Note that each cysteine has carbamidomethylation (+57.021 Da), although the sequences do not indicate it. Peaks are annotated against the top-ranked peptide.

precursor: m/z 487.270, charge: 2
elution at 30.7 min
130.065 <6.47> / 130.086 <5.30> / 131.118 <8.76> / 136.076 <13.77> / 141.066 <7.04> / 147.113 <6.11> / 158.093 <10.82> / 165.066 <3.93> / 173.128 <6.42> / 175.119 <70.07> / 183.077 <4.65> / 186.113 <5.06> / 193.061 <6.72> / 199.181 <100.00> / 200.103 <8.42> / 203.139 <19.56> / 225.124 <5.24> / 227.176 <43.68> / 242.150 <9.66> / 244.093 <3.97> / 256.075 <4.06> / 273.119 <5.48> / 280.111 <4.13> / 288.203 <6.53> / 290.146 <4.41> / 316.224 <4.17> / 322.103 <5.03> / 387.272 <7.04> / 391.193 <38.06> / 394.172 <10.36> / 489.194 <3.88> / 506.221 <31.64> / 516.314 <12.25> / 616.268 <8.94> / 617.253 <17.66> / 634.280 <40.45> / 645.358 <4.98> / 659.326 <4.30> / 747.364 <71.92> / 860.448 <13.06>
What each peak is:
a2: 199.181
y6: 747.364
y1: 175.119
b2: 227.176
y5: 634.280
y3: 391.193
y4: 506.221
y5-NH3: 617.253
y7: 860.448
y1-NH3: 158.093
internal-LQ: 242.150
y5-H2O: 616.268
y2-NH3: 273.119
y2: 290.146
internal-QD: 244.093
y4-NH3: 489.194
ID: LLLQDTDR - high
Modified residues: none
Elemental formula: C41H72N12O15
Calculated mass: 972.5240 Da
Explained intensity: 74%
Backbone bonds with an ion: 7 of 7
From protein: Inter-alpha-trypsin inhibitor heavy chain 4 (ITIH4, A0A3Q2H3F6)
Protein positions: 913-920
Observed mass: 972.525 Da
Residues the ladder does not order: none

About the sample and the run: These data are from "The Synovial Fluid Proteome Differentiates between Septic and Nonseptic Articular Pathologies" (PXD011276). The sample was prepared from Equus caballus. Experimental condition: material: synovial fluid; health: healthy; collection: post mortem, abattoir; extract: ProteoMiner low-abundance protein enrichment, on-bead tryptic digest. Proteolysis was carried out with trypsin. Source instrument: Q Exactive.